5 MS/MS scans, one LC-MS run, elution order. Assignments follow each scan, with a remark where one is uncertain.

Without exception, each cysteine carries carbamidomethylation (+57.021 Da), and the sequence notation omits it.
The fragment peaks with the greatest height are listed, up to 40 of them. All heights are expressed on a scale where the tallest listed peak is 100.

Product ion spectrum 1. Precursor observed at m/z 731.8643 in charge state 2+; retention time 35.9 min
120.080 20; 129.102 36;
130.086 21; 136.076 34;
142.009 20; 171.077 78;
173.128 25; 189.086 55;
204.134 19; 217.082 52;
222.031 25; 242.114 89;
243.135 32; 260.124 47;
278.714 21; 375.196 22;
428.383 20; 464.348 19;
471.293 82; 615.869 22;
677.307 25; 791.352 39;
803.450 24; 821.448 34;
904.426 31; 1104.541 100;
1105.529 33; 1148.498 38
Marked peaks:
m/z 120.080: imm(F)
m/z 129.102: y1-H2O+
m/z 130.086: y1-NH3+
m/z 171.077: b2-H2O+
m/z 189.086: b2+
m/z 242.114: b3-H2O+
m/z 260.124: b3+
m/z 471.293: y4+
m/z 803.450: y8+
m/z 1104.541: y11+
Candidate: STAVGDEGGFAPNLK
How sure: good
Competing matches: none

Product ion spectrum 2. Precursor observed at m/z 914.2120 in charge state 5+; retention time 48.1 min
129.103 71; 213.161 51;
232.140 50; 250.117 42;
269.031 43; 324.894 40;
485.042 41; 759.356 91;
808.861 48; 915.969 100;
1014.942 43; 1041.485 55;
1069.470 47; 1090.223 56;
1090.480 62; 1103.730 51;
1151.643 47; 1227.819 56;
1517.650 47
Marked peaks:
m/z 232.140: y2+
m/z 1041.485: y8+
m/z 1069.470: b9+
Candidate: TFCGTPEYLAPEVLEDN[Deamidated]DYGHAVDWWGFGVVLYEMLCGR
How sure: tentative
Competing matches: TFCGTPEYLAPEVLEDNDYGHAVDWWGFGVVLYEMLCGR picked at isotope +1 [speculative]
The extra dalton could be deamidation or an isotope peak.

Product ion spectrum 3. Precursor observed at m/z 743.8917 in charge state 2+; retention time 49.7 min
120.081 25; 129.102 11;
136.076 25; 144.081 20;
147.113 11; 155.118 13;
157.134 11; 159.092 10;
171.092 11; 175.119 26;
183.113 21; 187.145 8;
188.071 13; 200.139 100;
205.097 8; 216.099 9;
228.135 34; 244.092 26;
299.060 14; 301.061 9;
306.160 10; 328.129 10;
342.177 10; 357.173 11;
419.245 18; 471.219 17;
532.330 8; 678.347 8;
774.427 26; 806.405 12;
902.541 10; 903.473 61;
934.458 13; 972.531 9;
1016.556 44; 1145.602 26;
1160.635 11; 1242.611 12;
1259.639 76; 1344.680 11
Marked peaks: no assignments
Candidate: unidentified

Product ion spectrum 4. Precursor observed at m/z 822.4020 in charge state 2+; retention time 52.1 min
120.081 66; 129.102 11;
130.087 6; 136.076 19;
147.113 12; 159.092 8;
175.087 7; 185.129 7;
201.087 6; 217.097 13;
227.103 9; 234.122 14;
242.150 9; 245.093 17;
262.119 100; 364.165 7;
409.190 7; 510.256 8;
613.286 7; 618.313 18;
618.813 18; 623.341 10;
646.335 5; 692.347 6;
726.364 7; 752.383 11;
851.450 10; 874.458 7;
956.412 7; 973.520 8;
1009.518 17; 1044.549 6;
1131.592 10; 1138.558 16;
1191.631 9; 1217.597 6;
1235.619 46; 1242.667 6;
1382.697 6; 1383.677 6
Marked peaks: no assignments
Candidate: no peptide assigned

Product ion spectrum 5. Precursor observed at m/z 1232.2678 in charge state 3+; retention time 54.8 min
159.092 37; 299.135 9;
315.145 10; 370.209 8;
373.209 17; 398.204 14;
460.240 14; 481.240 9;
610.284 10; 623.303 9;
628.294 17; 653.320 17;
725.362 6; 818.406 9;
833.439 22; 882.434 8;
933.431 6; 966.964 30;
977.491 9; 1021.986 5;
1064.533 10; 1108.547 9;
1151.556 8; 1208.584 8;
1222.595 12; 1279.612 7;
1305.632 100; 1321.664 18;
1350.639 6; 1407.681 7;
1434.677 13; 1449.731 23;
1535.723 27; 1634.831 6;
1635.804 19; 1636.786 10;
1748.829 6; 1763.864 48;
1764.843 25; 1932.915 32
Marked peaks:
m/z 725.362: b15++
m/z 1279.612: b25++
m/z 1321.664: y12+
m/z 1350.639: b14+
m/z 1449.731: b15+
m/z 1764.843: b34-H2O++
Candidate: ESANVGGKSTSFKGVDDLDFFIGDAAIDRPTYATK picked at isotope +2
How sure: speculative
Competing matches: ESAN[Deamidated]VGGKSTSFKGVDDLDFFIGDAAIDRPTYATK picked at isotope +1 [speculative]
The extra dalton could be deamidation or an isotope peak.

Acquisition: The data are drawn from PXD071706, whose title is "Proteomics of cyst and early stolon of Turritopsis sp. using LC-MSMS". Conditions of this sample: organism: Turritopsis sp; material: early stolon; treatment: mechanical injury. The protease here was trypsin. Spectra were acquired by HCD fragmentation; the instrument was LTQ Orbitrap.